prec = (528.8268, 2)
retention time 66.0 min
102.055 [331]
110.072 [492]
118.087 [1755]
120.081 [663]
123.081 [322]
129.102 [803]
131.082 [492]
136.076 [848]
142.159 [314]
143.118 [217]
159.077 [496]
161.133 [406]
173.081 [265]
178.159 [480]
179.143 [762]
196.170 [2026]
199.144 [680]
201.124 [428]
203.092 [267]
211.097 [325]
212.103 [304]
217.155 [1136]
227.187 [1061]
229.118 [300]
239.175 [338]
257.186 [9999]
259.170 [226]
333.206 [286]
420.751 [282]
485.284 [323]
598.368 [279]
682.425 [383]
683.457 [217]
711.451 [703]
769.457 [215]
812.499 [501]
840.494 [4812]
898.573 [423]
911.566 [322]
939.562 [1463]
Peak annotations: 102.055 (immonium E), 118.087 (y1+), 131.082 (a2+), 159.077 (b2+), 199.144 (y2-H2O+), 212.103 (b3-H2O+), 217.155 (y2+), 420.751 (b8++), 485.284 (b5+), 598.368 (b6+), 683.457 (a7+), 711.451 (b7+), 812.499 (a8+), 840.494 (b8+), 898.573 (y8+), 911.566 (a9+), 939.562 (b9+)
Possible sequences:
1) ASAVRILEVV [0.99]
PTMs: none
Calculated mass: 1055.6339 Da
Share of listed intensity explained: 40%
Protein match: Cytochrome c oxidase subunit 5A, mitochondrial (Cox5a, P12787)
Residues: 99-108
Taxon: Mus musculus
Neutral mass: 1055.639 Da
Order taken from the database: A1-S2, A3-R5

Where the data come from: The sample was prepared from Mus musculus. Experimental condition: material: brain; strain: C57BL/KS; genotype: Lepr db/+; health: lean control; time: age 15 weeks. Protease treatment was omitted before the peptides were measured. The technique used to fragment the peptides was HCD.